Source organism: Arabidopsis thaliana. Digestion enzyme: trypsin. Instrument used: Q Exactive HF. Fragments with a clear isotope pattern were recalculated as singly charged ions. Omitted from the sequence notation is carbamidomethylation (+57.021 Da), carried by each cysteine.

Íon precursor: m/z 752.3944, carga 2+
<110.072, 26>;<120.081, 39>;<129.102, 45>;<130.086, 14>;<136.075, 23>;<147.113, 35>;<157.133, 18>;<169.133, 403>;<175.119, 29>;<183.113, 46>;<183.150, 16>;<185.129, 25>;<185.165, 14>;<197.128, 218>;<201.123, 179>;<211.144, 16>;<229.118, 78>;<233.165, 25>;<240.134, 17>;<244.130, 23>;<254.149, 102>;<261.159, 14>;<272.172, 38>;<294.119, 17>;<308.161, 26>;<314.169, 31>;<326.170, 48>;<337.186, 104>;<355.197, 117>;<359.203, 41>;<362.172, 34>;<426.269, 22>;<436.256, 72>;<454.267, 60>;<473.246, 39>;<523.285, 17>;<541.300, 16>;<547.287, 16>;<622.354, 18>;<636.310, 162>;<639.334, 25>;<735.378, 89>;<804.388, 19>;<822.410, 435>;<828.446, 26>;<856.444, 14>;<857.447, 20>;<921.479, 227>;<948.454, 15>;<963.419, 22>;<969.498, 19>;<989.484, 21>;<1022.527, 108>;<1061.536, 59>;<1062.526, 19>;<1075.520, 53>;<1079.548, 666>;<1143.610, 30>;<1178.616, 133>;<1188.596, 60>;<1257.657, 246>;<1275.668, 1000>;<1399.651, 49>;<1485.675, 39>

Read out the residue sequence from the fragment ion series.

At charge 2+, a precursor m/z of 752.3944 gives a neutral mass of 1502.774 Da.

y ions in order from the C-terminus, measured from water plus a proton (19.018):
y1 175.119: +156.101 = R
y2 272.172: +97.053 = P
y3 359.203: +87.031 = S
y4 473.246: +114.043 = N
y5 636.310: +163.064 = Y
y6 735.378: +99.068 = V
y7 822.410: +87.032 = S
y8 921.479: +99.069 = V
y9 1022.527: +101.048 = T
y10 1079.548: +57.021 = G
y11 1178.616: +99.068 = V
y12 1275.668: +97.052 = P
MH+ exceeds the last y ion by 228.11, corresponding to possibly D + L/I, or E + V

For the b series, read from the N-terminus and start from a proton (1.007):
b2 229.118: +228.111 = possibly D + L/I, or E + V, or M + P
b3 326.170: +97.052 = P

These steps get as far as [gap 228.111]PVGTVSVYNSPR, leaving the gaps open.

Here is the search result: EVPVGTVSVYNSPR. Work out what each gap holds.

228.111: EV, 228.111 by calculation
Whole peptide: calculated 1502.773 Da, measured 1502.774.

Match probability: 99%
Fragment matches:
y1 175.12
y2 272.17
y3 359.20
y4 473.25
y5 636.31
y6 735.38
y7 822.41
y8 921.48
y9 1022.53
y10 1079.55
y11 1178.62
y12 1275.67
b2 229.12
b3 326.17
y10-H2O 1061.54
y10-NH3 1062.53
y12-H2O 1257.66
b3-H2O 308.16
a2 201.12
int(VP-CO) 169.13
int(VP) 197.13
int(PVG) 254.15
int(PVGT) 355.20
int(PVGTV) 454.27
int(PVGTVS) 541.30
immonium Y 136.08